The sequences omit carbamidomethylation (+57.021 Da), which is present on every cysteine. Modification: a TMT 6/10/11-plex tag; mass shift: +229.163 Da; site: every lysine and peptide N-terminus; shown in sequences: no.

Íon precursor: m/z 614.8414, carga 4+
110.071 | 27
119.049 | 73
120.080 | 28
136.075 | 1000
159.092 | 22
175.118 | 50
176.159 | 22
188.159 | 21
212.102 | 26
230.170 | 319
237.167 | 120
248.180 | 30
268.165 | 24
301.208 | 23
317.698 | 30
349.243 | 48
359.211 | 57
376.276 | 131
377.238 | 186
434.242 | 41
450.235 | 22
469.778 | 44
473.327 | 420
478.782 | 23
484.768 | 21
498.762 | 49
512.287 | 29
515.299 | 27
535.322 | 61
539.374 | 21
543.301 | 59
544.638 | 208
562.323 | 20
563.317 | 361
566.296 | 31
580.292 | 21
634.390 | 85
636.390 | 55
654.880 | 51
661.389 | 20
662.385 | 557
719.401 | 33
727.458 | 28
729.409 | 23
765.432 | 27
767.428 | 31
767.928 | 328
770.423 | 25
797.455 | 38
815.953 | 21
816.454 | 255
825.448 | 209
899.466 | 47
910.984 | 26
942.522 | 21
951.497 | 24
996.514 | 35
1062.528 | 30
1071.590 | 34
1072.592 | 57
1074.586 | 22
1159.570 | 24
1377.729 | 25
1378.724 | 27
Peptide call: FWVYPPEKGEEYPK
How sure: 0.99
Modified residues: only the fixed ones
Share of listed intensity explained: 80%
Backbone bonds with an ion: 12 of 13
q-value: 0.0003
Protein match: Hemopexin (HPX, Q3SZV7)
Protein's organism: Bos taurus
Ions assigned:
120.080 → immonium F
136.075 → immonium Y
159.092 → immonium W
230.170 → whole tag
237.167 → y2 2+
349.243 → a1
376.276 → y1
377.238 → b1
473.327 → y2
512.287 → y9 3+
535.322 → a2
544.638 → y10 3+
563.317 → b2
634.390 → a3
636.390 → y3
654.880 → y7 2+
662.385 → b3
719.401 → y8 2+
765.432 → y4
767.928 → y9 2+
770.423 → internal-PEKGE
797.455 → a4
816.454 → y10 2+
825.448 → b4
899.466 → internal-PEKGEE
910.984 → b11 2+
951.497 → y6

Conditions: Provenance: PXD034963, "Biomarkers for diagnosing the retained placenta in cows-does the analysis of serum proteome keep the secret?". The material is from Bos taurus. The sample: material: serum; time: 12-24 h after calving; mixed groups: retained placenta and physiologic puerperium samples plus pooled internal standard. Enzyme: trypsin. Spectra from Q Exactive.